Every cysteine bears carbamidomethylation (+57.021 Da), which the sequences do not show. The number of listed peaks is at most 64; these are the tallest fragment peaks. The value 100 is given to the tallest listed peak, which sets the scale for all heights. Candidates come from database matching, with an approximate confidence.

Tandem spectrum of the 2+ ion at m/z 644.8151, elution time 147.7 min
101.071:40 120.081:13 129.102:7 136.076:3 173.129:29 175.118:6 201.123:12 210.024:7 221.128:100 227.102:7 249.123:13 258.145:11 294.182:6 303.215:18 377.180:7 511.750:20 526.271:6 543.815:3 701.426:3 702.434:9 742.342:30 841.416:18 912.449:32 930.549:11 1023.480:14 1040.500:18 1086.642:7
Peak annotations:
- imm Q, 101.071
- imm F, 120.081
- y1-H2O, 129.102
- a2, 221.128
- b2, 249.123
- int. AVS, 258.145
- y2, 294.182
- b3, 377.180
- y9-H2O²⁺, 511.750
- y4, 526.271
- y6, 742.342
- y7, 841.416
- y8, 912.449
- y9-NH3, 1023.480
- y9, 1040.500
Peptide candidates:
#1 TFQAVSETMFK (prob. 99%)
PTMs: none; Chemical formula: C58H89N13O18S; Calculated monoisotopic mass: 1287.6169 Da; Precursor error: -1.0 ppm; Explained intensity: 75%; Bonds covered: 6 of 10; Protein's organism: Pseudomonas putida; Measured neutral mass: 1287.616 Da; Order not fixed by the main ion series: T1-F2, S6-E7, T8-M9, F10-K11

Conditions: Organism of origin: Pseudomonas putida KT2440. Sample conditions: strain: PaW85 (KT2440 isogenic); material: whole cells; genotype: truA deletion; medium: M9 glucose + casamino acids; time: mid-log phase. Protein cleavage by trypsin. Acquired on LTQ Orbitrap XL.